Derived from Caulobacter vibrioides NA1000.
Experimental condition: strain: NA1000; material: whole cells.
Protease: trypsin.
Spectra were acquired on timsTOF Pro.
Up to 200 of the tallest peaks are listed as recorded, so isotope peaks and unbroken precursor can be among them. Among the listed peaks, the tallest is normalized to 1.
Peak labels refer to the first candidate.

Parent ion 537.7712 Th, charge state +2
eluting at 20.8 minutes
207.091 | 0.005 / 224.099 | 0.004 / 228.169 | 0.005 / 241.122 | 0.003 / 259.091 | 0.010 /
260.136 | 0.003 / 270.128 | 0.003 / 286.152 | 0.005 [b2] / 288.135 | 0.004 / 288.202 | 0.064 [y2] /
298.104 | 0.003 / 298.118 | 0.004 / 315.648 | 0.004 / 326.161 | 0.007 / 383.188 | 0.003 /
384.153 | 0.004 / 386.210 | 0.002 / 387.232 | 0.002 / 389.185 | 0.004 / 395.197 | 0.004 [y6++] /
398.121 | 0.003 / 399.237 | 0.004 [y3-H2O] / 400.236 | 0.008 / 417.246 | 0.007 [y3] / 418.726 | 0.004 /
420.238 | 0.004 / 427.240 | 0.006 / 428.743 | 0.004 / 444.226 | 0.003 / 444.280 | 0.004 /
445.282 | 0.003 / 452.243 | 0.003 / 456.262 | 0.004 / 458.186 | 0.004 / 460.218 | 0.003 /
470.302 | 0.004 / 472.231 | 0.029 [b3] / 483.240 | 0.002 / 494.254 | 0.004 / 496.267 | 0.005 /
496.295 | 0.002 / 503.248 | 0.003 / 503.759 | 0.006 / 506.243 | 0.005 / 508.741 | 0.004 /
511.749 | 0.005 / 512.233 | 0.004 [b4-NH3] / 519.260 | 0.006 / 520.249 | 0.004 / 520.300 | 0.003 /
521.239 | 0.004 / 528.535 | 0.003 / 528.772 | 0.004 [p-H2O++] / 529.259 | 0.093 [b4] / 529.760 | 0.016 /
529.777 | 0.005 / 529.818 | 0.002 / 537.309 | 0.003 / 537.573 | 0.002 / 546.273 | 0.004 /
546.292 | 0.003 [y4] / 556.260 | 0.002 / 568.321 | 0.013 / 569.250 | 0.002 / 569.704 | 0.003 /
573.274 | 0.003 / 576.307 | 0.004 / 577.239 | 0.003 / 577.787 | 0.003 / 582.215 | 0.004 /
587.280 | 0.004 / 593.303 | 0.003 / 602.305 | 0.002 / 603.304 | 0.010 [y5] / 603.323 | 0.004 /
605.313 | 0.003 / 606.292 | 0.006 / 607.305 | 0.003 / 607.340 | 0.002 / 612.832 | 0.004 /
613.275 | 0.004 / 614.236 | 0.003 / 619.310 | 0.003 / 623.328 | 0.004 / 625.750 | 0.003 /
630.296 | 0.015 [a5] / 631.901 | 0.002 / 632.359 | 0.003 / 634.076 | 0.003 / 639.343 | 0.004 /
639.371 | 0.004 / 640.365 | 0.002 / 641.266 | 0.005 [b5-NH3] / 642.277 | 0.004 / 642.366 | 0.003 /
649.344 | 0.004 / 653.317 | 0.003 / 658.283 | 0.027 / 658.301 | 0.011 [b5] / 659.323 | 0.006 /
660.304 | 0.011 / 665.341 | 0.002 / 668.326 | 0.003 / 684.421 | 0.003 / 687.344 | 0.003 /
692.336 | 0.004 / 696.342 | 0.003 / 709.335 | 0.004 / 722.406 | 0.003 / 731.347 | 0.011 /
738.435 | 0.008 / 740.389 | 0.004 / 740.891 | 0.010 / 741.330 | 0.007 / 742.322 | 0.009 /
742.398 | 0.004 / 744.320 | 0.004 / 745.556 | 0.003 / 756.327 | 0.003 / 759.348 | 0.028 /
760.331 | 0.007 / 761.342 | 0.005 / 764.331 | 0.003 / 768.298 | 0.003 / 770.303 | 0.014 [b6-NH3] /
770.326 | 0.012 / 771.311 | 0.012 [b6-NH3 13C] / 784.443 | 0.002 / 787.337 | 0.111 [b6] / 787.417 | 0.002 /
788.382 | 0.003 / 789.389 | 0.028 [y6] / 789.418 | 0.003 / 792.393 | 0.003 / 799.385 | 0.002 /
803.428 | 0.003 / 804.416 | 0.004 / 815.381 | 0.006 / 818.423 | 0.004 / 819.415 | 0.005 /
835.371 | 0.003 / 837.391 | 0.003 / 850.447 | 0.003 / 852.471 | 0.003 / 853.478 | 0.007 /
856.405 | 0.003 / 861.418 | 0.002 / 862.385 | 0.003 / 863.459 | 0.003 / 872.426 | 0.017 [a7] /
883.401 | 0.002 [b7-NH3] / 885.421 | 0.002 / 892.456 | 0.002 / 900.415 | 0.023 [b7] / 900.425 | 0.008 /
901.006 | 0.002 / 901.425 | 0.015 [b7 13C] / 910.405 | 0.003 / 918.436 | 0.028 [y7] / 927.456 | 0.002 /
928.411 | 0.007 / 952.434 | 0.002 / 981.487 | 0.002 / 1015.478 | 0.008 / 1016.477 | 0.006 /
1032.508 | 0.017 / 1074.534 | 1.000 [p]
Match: REWGEEIR
Reliability: almost certain
Molecular formula: C46H71N15O15 | Precursor mass error: +2.3 ppm | Intensity explained: 70% | Bond coverage: 7 of 7 | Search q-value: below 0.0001 | From protein: 3-polyprenyl-4-hydroxybenzoate decarboxylase (CCNA_00315, A0A0H3C3A6) | Residues: 475-482 | Taxon: Caulobacter vibrioides | Neutral mass: 1073.528 Da | Stretches of unproven order: none
Probable co-eluting peptide: MKEAAEAHLGEPVTK, 3+, precursor 537.61. Ions: b3 389.185 | y4 444.280 | b6 660.304 | b9 981.487